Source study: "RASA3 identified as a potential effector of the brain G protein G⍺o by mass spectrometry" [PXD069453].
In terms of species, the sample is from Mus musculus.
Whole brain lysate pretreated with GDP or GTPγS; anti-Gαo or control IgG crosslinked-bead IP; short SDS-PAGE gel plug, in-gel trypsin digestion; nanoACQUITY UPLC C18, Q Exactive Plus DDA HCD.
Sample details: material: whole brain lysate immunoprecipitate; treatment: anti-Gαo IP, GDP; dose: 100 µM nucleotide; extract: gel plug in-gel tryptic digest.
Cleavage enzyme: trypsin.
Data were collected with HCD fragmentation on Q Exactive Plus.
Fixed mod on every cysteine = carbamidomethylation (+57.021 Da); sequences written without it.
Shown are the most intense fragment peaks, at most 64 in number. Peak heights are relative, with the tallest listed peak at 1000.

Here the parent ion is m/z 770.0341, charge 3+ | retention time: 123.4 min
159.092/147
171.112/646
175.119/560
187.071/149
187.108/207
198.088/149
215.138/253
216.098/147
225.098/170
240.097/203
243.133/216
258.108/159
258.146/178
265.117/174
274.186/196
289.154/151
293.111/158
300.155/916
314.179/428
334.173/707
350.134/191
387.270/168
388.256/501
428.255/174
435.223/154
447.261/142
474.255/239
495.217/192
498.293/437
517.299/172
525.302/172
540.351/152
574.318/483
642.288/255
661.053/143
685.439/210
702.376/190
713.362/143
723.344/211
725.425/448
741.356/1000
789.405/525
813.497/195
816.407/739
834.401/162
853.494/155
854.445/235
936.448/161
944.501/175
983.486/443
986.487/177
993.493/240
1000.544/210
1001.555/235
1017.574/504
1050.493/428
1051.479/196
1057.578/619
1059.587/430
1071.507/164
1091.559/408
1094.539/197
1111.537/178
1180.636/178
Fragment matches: b6 741.356; int(GEL) 300.155; y7 789.405; y3 388.256; y5 574.318; b8 983.486; y9 1050.493; b5 642.288; a2 215.138; b7 854.445; b2 243.133; b6-H2O 723.344; b4 495.217; y6 702.376; y2-NH3 258.146; b9 1111.537; y9-CH4SO 986.487; y4 517.299; y8 936.448; a6 713.362
Shortlist:
- EIHDFVLEQFNM[+15.9949]SQGELQK, 99%
Formula: C101H154N26O34S | Calculated mass: 2307.0841 Da | Precursor mass error: -1.6 ppm | Backbone bonds with an ion: 14 of 18 | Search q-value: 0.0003 | Precursor neutral mass: 2307.080 Da | Order not shown by the fragments: E1-I2, H3-D4, L17-K19